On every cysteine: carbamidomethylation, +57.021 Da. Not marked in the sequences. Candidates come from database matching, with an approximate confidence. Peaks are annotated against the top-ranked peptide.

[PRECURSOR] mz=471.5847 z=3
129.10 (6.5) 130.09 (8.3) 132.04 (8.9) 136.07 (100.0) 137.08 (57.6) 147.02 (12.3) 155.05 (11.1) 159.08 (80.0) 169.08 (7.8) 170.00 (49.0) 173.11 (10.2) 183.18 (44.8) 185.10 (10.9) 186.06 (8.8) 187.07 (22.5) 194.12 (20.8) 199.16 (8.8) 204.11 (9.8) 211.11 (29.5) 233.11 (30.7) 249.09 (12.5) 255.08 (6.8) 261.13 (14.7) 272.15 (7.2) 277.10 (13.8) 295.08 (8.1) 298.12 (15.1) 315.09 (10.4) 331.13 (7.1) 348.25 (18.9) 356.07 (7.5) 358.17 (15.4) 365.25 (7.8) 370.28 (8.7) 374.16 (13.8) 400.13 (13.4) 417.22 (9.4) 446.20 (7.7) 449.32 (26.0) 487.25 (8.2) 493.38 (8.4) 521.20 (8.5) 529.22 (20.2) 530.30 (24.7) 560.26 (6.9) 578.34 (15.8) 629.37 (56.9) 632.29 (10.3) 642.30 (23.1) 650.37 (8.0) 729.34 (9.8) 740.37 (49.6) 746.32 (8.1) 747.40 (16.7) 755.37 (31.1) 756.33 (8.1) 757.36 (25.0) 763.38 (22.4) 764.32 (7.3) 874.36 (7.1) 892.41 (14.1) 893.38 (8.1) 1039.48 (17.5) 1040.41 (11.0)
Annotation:
155.05 y1
348.25 y3
449.32 y4
578.34 y5
763.38 y7
255.08 y7+++
892.41 y8
1039.48 y9
261.13 b2
374.16 b3
521.20 b4
650.37 b5
331.13 y3-NH3
560.26 y5-H2O
874.36 y8-H2O
632.29 b5-H2O
233.11 a2
136.07 Y immonium
764.32 y7 isotope
893.38 y8 isotope
1040.41 y9 isotope
ID: YPLFEGQETGK(+8.01)K(+8.01)
Certainty: 99%
PTMs: a heavy SILAC label on K11 and a heavy SILAC label on K12 | Formula: C52[13C]12H97N11[15N]4O20 | Theoretical neutral mass: 1411.7318 Da | Precursor mass error: +0.3 ppm | Cleavages seen: 8 of 11 | Protein: Glycine--tRNA ligase (GARS1, P41250) | Location: 723-734 | Neutral mass: 1411.732 Da

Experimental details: The biological material was derived from Homo sapiens. The peptides were measured on Orbitrap Fusion. MS2 resolution: low (0.5 m/z tolerance).